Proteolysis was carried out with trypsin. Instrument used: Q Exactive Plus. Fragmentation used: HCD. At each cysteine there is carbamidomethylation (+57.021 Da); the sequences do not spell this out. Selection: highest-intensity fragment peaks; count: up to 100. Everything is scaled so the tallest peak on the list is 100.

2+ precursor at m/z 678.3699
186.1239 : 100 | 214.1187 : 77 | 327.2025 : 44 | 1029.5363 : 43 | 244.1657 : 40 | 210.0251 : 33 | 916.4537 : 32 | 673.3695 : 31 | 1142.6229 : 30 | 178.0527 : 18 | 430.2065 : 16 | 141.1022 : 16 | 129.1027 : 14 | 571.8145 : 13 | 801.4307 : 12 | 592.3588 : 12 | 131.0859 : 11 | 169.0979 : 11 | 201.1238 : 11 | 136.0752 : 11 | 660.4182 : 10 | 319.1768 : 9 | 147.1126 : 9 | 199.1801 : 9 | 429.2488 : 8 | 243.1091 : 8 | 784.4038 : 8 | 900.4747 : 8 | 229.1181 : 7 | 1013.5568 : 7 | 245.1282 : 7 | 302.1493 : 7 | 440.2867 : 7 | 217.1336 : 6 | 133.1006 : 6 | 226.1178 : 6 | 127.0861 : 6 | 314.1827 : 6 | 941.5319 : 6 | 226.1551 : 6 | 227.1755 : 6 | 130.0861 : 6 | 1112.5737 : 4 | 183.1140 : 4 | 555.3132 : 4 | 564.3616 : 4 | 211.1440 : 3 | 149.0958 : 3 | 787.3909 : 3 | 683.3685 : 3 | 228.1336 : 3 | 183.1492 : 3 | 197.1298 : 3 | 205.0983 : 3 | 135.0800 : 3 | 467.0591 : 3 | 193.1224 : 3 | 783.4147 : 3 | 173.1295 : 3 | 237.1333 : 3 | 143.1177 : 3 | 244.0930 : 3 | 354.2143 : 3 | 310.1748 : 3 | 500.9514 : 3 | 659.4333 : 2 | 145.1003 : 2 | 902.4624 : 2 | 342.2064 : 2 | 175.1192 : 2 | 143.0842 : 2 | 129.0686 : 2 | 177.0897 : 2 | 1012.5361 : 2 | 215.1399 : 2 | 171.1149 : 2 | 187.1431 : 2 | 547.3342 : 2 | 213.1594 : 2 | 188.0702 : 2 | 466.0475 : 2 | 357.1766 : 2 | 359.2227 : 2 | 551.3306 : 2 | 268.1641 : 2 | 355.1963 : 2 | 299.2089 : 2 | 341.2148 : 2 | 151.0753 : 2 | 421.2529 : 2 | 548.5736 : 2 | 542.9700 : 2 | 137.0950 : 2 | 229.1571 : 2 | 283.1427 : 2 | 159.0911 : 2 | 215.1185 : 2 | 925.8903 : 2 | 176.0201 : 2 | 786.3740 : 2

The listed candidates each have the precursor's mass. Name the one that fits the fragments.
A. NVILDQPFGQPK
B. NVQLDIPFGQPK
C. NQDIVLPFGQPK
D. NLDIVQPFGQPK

A

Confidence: firm
Assigned peaks: a(2) 186.1239; b(2) 214.1187; b(3) 327.2025; y(9) 1029.5363; y(2) 244.1657; y(8) 916.4537; y(6) 673.3695; y(10) 1142.6229; int QPFG 430.2065; y(1)-18 129.1027; y(10)^2+ 571.8145; y(7) 801.4307; int LD-28 201.1238; y(1) 147.1126; int IL-28 199.1801; y(4) 429.2488; y(7)-17 784.4038; int LD 229.1181; int PF 245.1282; int PFG 302.1493; b(4) 440.2867; int PF-28 217.1336; int QP 226.1178; y(2)-18 226.1551; int IL 227.1755; y(1)-17 130.0861; b(10) 1112.5737; b(5) 555.3132; b(6) 683.3685; int FG 205.0983; int DQ 244.0930; y(3)-18 354.2143; b(3)-17 310.1748; int VI 213.1594; int LDQ 357.1766; y(3)-17 355.1963; a(3) 299.2089; int GQP 283.1427